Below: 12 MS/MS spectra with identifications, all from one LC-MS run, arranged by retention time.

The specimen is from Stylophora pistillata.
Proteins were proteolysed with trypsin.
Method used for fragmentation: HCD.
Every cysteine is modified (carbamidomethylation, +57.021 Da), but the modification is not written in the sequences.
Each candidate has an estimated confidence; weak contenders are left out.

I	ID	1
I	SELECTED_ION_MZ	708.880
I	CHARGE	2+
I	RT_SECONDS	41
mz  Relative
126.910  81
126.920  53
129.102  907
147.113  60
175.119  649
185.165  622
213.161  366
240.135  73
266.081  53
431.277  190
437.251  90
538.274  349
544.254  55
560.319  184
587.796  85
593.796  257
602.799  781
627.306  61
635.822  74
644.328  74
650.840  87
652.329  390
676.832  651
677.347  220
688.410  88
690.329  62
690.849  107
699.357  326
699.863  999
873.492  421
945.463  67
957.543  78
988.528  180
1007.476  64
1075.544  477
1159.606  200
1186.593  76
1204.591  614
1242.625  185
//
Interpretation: LVESDGQKEGAKR [0.90]
Backbone bonds with an ion: 9 of 12 | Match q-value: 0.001 | Organism: Stylophora pistillata | Neutral mass: 1415.745 Da
Fragment assignments:
* 175.119 = y(1)+
* 431.277 = y(4)+
* 560.319 = y(5)+
* 688.410 = y(6)+
* 873.492 = y(8)+
* 437.251 = y(8)++
* 988.528 = y(9)+
* 1075.544 = y(10)+
* 538.274 = y(10)++
* 1204.591 = y(11)+
* 602.799 = y(11)++
* 652.329 = y(12)++
* 213.161 = b(2)+
* 544.254 = b(5)+
* 1242.625 = b(12)+
* 1186.593 = y(11)-H2O+
* 593.796 = y(11)-H2O++
* 185.165 = a(2)+
* 699.863 = precursor-H2O++

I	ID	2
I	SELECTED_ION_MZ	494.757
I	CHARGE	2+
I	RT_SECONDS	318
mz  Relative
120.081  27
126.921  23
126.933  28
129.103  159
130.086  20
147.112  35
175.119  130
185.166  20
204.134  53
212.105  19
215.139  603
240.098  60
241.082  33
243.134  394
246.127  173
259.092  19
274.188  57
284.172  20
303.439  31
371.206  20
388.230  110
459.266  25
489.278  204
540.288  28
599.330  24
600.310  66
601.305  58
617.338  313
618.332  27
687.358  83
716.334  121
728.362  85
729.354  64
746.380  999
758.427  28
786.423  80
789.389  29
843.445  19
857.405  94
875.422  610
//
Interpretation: IEEQTNVR [0.99]
Backbone bonds with an ion: 7 of 7 | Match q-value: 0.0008 | Organism: Stylophora pistillata | Neutral mass: 987.499 Da
Fragment assignments:
* 175.119 = y(1)+
* 274.188 = y(2)+
* 388.230 = y(3)+
* 489.278 = y(4)+
* 617.338 = y(5)+
* 746.380 = y(6)+
* 875.422 = y(7)+
* 243.134 = b(2)+
* 371.206 = y(3)-NH3+
* 599.330 = y(5)-H2O+
* 600.310 = y(5)-NH3+
* 729.354 = y(6)-NH3+
* 857.405 = y(7)-H2O+
* 215.139 = a(2)+
* 241.082 = EE-H2O internal
* 259.092 = EE internal

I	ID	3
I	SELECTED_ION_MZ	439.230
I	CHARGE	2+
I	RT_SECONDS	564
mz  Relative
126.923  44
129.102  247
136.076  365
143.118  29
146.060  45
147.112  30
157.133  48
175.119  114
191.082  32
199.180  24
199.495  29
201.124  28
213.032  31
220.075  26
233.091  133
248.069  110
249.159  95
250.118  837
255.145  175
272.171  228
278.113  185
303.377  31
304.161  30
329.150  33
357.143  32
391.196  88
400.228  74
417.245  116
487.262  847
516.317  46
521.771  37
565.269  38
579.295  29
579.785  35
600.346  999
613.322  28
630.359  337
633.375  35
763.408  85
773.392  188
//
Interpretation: NYISQPR [0.99]
Backbone bonds with an ion: 6 of 6 | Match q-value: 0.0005 | Organism: Stylophora pistillata | Neutral mass: 876.445 Da
Fragment assignments:
* 175.119 = y(1)+
* 272.171 = y(2)+
* 400.228 = y(3)+
* 487.262 = y(4)+
* 600.346 = y(5)+
* 763.408 = y(6)+
* 278.113 = b(2)+
* 391.196 = b(3)+
* 255.145 = y(2)-NH3+
* 250.118 = a(2)+
* 201.124 = IS internal
* 136.076 = immonium Y

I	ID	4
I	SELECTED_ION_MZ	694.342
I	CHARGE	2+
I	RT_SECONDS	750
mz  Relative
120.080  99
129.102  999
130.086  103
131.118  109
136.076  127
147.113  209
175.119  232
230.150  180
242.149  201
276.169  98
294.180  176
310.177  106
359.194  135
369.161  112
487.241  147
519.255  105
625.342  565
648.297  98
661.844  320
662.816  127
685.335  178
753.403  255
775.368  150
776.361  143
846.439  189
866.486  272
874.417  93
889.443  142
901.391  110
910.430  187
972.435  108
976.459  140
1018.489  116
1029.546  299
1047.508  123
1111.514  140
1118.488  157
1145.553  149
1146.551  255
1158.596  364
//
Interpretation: LRDEEEEAIAGR [0.85] / KFSNPM(ox)VEQYK as its M+1 isotope [0.10]
Backbone bonds with an ion: 5 of 11 | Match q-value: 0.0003 | Organism: Stylophora pistillata | Neutral mass: 1386.669 Da
Fragment assignments for the leading candidate:
* 175.119 = y(1)+
* 874.417 = y(8)+
* 1118.488 = y(10)+
* 901.391 = b(7)+
* 972.435 = b(8)+
* 685.335 = precursor-H2O++
Likely also present: TKEYLQPNPAAR (2+, m/z 694.37): b(2)+ 230.150, b(3)+ 359.194, y(6)+ 625.342, y(7)+ 753.403, y(8)+ 866.486, y(9)+ 1029.546, y(10)+ 1158.596

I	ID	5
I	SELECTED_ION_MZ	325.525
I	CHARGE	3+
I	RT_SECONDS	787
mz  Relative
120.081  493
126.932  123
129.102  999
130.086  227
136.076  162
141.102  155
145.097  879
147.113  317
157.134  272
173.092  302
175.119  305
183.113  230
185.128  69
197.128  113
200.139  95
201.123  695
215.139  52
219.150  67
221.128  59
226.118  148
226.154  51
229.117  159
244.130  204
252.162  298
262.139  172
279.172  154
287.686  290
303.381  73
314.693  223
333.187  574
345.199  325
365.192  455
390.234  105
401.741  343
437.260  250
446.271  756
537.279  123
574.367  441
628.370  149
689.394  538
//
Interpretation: TALDKLSAR [0.99]
Backbone bonds with an ion: 7 of 8 | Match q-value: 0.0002 | Organism: Stylophora pistillata | Neutral mass: 973.553 Da
Fragment assignments:
* 175.119 = y(1)+
* 333.187 = y(3)+
* 446.271 = y(4)+
* 574.367 = y(5)+
* 287.686 = y(5)++
* 689.394 = y(6)+
* 345.199 = y(6)++
* 401.741 = y(7)++
* 437.260 = y(8)++
* 173.092 = b(2)+
* 279.172 = y(5)-NH3++
* 145.097 = a(2)+
* 157.134 = AL-CO internal
* 183.113 = LS-H2O internal
* 185.128 = AL internal
* 201.123 = LS internal
* 229.117 = LD internal
* 244.130 = DK internal

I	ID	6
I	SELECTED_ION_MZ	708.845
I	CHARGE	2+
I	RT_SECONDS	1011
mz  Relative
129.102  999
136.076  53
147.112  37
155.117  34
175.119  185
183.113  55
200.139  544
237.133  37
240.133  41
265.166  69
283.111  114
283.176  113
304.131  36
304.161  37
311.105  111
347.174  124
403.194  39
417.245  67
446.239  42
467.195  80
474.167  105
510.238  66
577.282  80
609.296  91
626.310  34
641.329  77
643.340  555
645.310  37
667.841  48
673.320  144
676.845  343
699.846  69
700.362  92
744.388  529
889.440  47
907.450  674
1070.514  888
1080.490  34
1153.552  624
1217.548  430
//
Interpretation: AKM(ox)YYTPEIER [0.99]
Backbone bonds with an ion: 9 of 10 | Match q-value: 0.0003 | Organism: Stylophora pistillata | Neutral mass: 1415.675 Da
Fragment assignments:
* 175.119 = y(1)+
* 304.161 = y(2)+
* 417.245 = y(3)+
* 643.340 = y(5)+
* 744.388 = y(6)+
* 907.450 = y(7)+
* 1070.514 = y(8)+
* 1217.548 = y(9)+
* 673.320 = y(10)++
* 200.139 = b(2)+
* 347.174 = b(3)+
* 510.238 = b(4)+
* 626.310 = y(5)-NH3+
* 889.440 = y(7)-H2O+
* 1153.552 = y(9)-CH4SO+
* 641.329 = y(10)-CH4SO++
* 183.113 = b(2)-NH3+
* 283.176 = b(3)-CH4SO+
* 446.239 = b(4)-CH4SO+
* 676.845 = precursor-CH4SO++
* 283.111 = M(ox)Y-CO internal
* 311.105 = M(ox)Y internal
* 474.167 = M(ox)YY internal
* 136.076 = immonium Y

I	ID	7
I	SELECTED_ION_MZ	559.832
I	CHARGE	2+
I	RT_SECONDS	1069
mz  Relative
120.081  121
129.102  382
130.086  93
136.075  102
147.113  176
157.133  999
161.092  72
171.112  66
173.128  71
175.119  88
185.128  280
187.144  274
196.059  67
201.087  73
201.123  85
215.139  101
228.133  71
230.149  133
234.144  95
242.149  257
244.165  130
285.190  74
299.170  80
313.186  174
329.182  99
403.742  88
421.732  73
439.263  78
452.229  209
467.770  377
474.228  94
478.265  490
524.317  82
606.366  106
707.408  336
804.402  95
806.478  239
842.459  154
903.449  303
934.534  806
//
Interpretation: AIGAVTKPFSK [0.99]
Backbone bonds with an ion: 9 of 10 | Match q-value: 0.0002 | Organism: Stylophora pistillata | Neutral mass: 1117.649 Da
Fragment assignments:
* 147.113 = y(1)+
* 234.144 = y(2)+
* 478.265 = y(4)+
* 606.366 = y(5)+
* 707.408 = y(6)+
* 806.478 = y(7)+
* 403.742 = y(7)++
* 439.263 = y(8)++
* 934.534 = y(9)+
* 467.770 = y(9)++
* 524.317 = y(10)++
* 185.128 = b(2)+
* 242.149 = b(3)+
* 313.186 = b(4)+
* 129.102 = y(1)-H2O+
* 130.086 = y(1)-NH3+
* 157.133 = a(2)+
* 285.190 = a(4)+
* 171.112 = IG internal
* 173.128 = VT-CO internal
* 201.123 = VT internal
* 228.133 = GAV internal
* 230.149 = TK internal
* 329.182 = GAVT internal
* 120.081 = immonium F

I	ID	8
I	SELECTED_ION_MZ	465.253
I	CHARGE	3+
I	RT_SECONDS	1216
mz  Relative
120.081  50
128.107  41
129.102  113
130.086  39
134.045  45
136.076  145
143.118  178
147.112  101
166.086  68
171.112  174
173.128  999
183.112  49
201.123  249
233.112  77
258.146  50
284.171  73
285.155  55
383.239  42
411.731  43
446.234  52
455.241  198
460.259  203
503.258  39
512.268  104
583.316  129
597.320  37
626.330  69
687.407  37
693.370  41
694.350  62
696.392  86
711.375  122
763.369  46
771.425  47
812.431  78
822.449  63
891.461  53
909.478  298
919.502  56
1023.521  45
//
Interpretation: SLGLNPTQAEVHK [0.99]
Backbone bonds with an ion: 10 of 12 | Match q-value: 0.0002 | Organism: Stylophora pistillata | Neutral mass: 1392.737 Da
Fragment assignments:
* 147.112 = y(1)+
* 284.171 = y(2)+
* 383.239 = y(3)+
* 583.316 = y(5)+
* 711.375 = y(6)+
* 812.431 = y(7)+
* 909.478 = y(8)+
* 455.241 = y(8)++
* 1023.521 = y(9)+
* 512.268 = y(9)++
* 597.320 = y(11)++
* 201.123 = b(2)+
* 258.146 = b(3)+
* 129.102 = y(1)-H2O+
* 130.086 = y(1)-NH3+
* 693.370 = y(6)-H2O+
* 694.350 = y(6)-NH3+
* 891.461 = y(8)-H2O+
* 446.234 = y(8)-H2O++
* 503.258 = y(9)-H2O++
* 183.112 = b(2)-H2O+
* 173.128 = a(2)+
* 143.118 = LG-CO internal
* 171.112 = LG internal
* 285.155 = GLN internal

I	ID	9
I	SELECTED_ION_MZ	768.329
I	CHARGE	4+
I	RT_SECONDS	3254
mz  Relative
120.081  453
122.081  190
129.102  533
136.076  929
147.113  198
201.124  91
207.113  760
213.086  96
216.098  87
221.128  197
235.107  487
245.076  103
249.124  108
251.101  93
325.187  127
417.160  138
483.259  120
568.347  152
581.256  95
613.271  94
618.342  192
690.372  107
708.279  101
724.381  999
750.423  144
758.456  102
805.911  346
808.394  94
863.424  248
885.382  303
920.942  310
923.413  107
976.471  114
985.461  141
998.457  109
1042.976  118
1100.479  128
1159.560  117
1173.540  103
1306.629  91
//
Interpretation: SFVDSGDYDDEDDYPDLNDRLEGYKK [0.90]
Backbone bonds with an ion: 11 of 25 | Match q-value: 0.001 | Organism: Stylophora pistillata | Neutral mass: 3069.287 Da
Fragment assignments:
* 147.113 = y(1)+
* 618.342 = y(10)++
* 724.381 = y(12)++
* 483.259 = y(12)+++
* 805.911 = y(13)++
* 863.424 = y(14)++
* 920.942 = y(15)++
* 985.461 = y(16)++
* 1042.976 = y(17)++
* 1100.479 = y(18)++
* 235.107 = b(2)+
* 708.279 = b(7)+
* 129.102 = y(1)-H2O+
* 207.113 = a(2)+
* 213.086 = PD internal
* 245.076 = DE internal
* 120.081 = immonium F
* 136.076 = immonium Y

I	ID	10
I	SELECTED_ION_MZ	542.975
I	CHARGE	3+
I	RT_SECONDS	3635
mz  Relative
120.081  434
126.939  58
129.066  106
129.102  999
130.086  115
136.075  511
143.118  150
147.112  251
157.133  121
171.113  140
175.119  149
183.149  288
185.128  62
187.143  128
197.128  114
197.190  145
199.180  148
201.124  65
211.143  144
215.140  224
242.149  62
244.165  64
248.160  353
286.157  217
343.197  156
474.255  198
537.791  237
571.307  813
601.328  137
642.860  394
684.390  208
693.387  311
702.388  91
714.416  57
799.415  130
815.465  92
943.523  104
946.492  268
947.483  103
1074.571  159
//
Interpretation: AGITPIKFDLPPETK [0.99]
Backbone bonds with an ion: 11 of 14 | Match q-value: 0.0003 | Organism: Stylophora pistillata | Neutral mass: 1625.903 Da
Fragment assignments:
* 147.112 = y(1)+
* 248.160 = y(2)+
* 474.255 = y(4)+
* 571.307 = y(5)+
* 286.157 = y(5)++
* 684.390 = y(6)+
* 799.415 = y(7)+
* 946.492 = y(8)+
* 1074.571 = y(9)+
* 537.791 = y(9)++
* 642.860 = y(11)++
* 693.387 = y(12)++
* 129.066 = b(2)+
* 242.149 = b(3)+
* 343.197 = b(4)+
* 943.523 = b(9)+
* 129.102 = y(1)-H2O+
* 130.086 = y(1)-NH3+
* 143.118 = GI-CO internal
* 171.113 = GI internal
* 183.149 = PI-CO internal
* 187.143 = IT-CO internal
* 197.128 = IT-H2O internal
* 211.143 = PI internal
* 215.140 = IT internal
* 601.328 = PIKFD internal
* 714.416 = PIKFDL internal
* 120.081 = immonium F

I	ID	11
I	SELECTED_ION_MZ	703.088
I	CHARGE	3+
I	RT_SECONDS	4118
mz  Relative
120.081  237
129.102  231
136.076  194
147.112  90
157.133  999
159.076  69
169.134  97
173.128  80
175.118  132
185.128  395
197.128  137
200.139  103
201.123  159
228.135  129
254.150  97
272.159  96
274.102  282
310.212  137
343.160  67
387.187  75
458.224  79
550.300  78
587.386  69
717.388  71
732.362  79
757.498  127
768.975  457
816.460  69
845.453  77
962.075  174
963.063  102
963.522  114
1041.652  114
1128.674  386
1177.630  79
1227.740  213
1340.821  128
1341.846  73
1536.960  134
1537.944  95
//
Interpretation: AISADLPVLVSGNIGLGAALKK [0.99]
Backbone bonds with an ion: 11 of 21 | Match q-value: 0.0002 | Organism: Stylophora pistillata | Neutral mass: 2106.242 Da
Fragment assignments:
* 147.112 = y(1)+
* 587.386 = y(6)+
* 757.498 = y(8)+
* 1041.652 = y(11)+
* 1128.674 = y(12)+
* 1227.740 = y(13)+
* 1340.821 = y(14)+
* 1536.960 = y(16)+
* 768.975 = y(16)++
* 962.075 = y(20)++
* 185.128 = b(2)+
* 272.159 = b(3)+
* 458.224 = b(5)+
* 129.102 = y(1)-H2O+
* 254.150 = b(3)-H2O+
* 157.133 = a(2)+
* 159.076 = SA internal
* 169.134 = PV-CO internal
* 173.128 = IS-CO internal
* 197.128 = PV internal
* 200.139 = NI-CO internal
* 201.123 = IS internal
* 228.135 = NI internal
* 274.102 = SAD internal
* 310.212 = LPV internal
* 387.187 = ISAD internal

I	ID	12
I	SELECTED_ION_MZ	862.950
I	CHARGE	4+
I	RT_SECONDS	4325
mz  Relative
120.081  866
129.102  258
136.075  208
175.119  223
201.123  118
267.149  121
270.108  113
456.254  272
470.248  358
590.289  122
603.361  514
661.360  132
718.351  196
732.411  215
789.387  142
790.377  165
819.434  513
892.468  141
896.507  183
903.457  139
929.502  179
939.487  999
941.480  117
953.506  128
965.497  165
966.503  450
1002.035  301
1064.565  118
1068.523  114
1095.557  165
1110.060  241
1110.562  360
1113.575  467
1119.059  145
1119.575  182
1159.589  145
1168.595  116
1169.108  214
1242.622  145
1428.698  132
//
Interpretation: KAPEIEPYKPPVISLENEDSVFFSEPFAIR [0.90]
Backbone bonds with an ion: 9 of 29 | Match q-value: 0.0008 | Organism: Stylophora pistillata | Neutral mass: 3447.771 Da
Fragment assignments:
* 175.119 = y(1)+
* 603.361 = y(5)+
* 732.411 = y(6)+
* 819.434 = y(7)+
* 966.503 = y(8)+
* 1113.575 = y(9)+
* 896.507 = b(16)++
* 953.506 = b(17)++
* 1119.059 = b(20)++
* 1168.595 = b(21)++
* 1095.557 = y(9)-H2O+
* 1110.060 = b(20)-H2O++
* 1110.562 = b(20)-NH3++
* 1159.589 = b(21)-H2O++
* 201.123 = IS internal
* 120.081 = immonium F
* 136.075 = immonium Y